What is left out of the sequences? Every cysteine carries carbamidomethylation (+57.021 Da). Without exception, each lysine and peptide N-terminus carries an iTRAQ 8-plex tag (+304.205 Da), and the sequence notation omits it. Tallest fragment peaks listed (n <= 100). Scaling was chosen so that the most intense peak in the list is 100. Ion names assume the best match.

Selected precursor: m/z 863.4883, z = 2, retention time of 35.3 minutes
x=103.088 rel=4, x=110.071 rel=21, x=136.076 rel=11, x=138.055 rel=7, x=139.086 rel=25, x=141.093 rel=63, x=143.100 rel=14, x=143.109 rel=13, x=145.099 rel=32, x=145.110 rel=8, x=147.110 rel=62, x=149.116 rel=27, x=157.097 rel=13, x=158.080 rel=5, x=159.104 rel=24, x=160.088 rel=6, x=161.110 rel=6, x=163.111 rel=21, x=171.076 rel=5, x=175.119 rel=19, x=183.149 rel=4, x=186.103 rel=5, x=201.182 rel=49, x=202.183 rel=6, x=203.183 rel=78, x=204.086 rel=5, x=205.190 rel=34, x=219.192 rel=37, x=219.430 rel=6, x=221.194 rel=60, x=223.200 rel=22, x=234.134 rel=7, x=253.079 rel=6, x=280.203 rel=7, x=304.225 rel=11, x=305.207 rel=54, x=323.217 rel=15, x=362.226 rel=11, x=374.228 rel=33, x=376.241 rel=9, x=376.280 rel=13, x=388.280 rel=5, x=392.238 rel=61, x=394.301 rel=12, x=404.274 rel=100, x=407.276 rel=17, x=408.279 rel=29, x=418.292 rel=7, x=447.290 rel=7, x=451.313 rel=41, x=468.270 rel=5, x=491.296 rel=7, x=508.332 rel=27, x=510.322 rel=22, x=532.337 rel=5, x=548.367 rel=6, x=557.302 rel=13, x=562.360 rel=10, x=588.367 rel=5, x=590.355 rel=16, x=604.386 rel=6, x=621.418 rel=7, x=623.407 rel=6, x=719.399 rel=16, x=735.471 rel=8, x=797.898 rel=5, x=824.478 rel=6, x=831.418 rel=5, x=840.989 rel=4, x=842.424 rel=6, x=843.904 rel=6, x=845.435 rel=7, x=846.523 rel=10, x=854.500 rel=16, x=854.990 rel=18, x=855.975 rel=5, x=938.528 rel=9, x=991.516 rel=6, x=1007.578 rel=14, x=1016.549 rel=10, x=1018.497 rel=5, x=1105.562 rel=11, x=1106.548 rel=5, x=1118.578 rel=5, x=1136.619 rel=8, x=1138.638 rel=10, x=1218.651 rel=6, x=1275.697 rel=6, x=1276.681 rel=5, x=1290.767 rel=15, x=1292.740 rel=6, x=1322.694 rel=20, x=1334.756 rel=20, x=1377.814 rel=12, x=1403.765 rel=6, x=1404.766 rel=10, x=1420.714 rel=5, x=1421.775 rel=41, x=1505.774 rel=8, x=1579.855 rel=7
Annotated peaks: 451.313 y1 +K; 508.332 y2 +G; 621.418 y3 +L; 735.471 y4 +N; 1007.578 y7 +GSQ; 1136.619 y8 +E; 1322.694 y9 +W; 404.274 b1 +V; 590.355 b2 +W; 719.399 b3 +E; 991.516 b6 +GSQ; 1105.562 b7 +N; 1218.651 b8 +L; 604.386 y3-NH3; 845.435 b5-H2O; 376.280 a1; 562.360 a2; 854.500 prec-H2O++; 854.990 prec-NH3++
Matches:
  VWEGSQNLGK (0.99)
Formula: C63[13C]14H124N20[15N]2O22; Calculated mass: 1724.9671 Da; Precursor mass error: -2.9 ppm; Intensity explained: 21%; Backbone bonds with an ion: 7 of 9; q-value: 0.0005; Specificity: one end was not made by the enzyme; Order taken from the database: G4-Q6

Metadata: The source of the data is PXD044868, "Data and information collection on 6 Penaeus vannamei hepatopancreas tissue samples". The biological material was derived from Penaeus vannamei. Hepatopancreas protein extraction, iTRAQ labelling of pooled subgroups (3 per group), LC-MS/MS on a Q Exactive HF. Experimental condition: material: hepatopancreas; treatment: white spot syndrome virus infection; time: 12 h post infection. Cleavage enzyme: trypsin. Data acquired on Q Exactive HF.